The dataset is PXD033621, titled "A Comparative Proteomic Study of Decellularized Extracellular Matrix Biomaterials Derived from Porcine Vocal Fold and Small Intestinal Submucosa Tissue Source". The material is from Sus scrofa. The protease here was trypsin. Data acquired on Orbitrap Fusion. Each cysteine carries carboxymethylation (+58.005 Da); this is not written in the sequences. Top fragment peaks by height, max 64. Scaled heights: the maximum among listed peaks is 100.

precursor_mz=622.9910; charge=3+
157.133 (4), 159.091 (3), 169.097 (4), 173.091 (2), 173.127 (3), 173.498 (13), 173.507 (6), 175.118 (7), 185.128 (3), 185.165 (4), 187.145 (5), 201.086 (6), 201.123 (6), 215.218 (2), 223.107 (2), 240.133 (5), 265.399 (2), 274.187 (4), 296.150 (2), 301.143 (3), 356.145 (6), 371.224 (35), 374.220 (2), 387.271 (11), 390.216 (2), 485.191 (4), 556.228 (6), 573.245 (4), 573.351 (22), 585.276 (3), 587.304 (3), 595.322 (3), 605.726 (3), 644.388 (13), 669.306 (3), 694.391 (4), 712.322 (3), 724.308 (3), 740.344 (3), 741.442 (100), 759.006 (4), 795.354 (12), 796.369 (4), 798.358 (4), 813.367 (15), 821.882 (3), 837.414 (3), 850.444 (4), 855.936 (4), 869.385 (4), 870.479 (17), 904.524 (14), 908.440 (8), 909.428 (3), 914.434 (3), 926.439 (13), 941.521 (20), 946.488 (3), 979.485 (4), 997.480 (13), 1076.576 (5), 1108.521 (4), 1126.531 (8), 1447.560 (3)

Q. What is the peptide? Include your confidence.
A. EKPEEEALAEPAWLVR [very strong]

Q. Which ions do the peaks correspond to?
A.
y1: 175.118
y2: 274.187
y3: 387.271
y4: 573.351
y5: 644.388
y6: 741.442
y6++: 371.224
y7: 870.479
y8: 941.521
b7: 813.367
b8: 926.439
b9: 997.480
b10: 1126.531
b2-H2O: 240.133
b3-H2O++: 169.097
b6-H2O: 724.308
b7-H2O: 795.354
b8-H2O: 908.440
b8-NH3: 909.428
b9-H2O: 979.485
b10-H2O: 1108.521
int. AL-CO: 157.133
int. EA-CO: 173.091
int. AL: 185.128
int. EA: 201.086
int. PEE: 356.145
int. PEEE: 485.191
int. PEEEA: 556.228
int. PEEEAL: 669.306
imm(W): 159.091

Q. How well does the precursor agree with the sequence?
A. Calculated m/z 622.9914 implies an error of -0.6 ppm.

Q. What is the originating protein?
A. Protein transport protein sec16 (SEC16A, A0A8D1UTE2), residues 1849 to 1864; it is shared, with other genes numbering 15.

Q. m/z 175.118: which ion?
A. m/z 175.118 corresponds to y1, i.e. the last residue (R), charge 1+.